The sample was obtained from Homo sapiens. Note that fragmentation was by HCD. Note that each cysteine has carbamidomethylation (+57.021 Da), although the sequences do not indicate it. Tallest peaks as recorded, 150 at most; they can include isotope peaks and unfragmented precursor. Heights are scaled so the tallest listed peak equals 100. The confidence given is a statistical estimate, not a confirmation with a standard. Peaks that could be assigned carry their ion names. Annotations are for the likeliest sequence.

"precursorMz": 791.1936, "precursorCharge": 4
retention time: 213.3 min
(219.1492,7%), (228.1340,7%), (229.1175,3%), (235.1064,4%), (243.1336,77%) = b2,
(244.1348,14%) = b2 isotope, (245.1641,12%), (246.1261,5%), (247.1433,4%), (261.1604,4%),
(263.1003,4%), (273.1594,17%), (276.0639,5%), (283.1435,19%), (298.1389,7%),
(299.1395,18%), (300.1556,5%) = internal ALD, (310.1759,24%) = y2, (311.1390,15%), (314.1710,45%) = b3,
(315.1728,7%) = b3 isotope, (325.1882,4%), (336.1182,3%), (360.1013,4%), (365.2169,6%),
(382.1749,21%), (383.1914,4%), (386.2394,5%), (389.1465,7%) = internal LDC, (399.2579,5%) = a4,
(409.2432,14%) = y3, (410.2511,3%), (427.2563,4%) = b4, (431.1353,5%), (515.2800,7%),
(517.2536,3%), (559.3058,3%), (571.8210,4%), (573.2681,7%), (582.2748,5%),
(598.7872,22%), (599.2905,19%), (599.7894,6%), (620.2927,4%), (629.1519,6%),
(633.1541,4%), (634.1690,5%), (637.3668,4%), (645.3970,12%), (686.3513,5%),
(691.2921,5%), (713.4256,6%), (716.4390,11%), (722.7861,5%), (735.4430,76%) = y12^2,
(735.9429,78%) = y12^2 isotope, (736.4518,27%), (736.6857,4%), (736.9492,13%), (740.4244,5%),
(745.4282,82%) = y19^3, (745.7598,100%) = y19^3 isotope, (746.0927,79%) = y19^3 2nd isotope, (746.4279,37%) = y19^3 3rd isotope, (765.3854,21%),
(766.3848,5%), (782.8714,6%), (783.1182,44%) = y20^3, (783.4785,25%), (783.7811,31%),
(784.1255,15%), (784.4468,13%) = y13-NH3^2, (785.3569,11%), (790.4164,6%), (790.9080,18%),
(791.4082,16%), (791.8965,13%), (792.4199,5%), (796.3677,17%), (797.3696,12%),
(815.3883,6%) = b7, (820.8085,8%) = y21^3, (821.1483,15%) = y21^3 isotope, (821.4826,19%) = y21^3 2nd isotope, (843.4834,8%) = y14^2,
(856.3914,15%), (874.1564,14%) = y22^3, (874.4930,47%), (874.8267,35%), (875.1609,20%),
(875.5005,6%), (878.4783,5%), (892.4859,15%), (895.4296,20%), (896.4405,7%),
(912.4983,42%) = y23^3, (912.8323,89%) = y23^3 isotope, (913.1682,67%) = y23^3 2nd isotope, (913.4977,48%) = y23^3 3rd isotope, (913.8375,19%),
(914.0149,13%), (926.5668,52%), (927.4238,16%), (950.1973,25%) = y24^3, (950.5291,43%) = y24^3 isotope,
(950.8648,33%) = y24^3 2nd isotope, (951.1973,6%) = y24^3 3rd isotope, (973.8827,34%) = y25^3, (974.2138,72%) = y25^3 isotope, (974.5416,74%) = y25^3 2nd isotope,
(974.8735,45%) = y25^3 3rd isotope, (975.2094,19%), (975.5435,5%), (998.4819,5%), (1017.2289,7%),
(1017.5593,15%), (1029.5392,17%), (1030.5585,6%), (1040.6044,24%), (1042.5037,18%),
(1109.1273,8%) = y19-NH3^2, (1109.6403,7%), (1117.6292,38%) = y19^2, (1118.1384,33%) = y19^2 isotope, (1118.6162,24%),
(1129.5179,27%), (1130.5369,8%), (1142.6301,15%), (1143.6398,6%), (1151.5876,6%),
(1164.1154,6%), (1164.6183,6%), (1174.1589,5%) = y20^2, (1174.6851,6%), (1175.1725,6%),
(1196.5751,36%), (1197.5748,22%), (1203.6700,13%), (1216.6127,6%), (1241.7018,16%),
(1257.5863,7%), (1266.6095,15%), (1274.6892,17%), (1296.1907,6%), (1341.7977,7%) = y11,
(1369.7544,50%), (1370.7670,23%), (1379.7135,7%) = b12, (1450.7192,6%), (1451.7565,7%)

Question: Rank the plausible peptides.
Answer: LEALDCILPPTRPTDKPLRLPLQDVYK
Posterior probability: 0.99

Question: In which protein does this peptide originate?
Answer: Elongation factor 1-alpha 1 (EEF1A1, P68104), residues 229 to 255 (shared; other genes: 1).

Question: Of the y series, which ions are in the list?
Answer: y2, y3, y11, y12, y14, y19, y20, y21, y22, y23, y24 and y25.

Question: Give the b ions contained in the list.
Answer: b2, b3, b4, b7 and b12.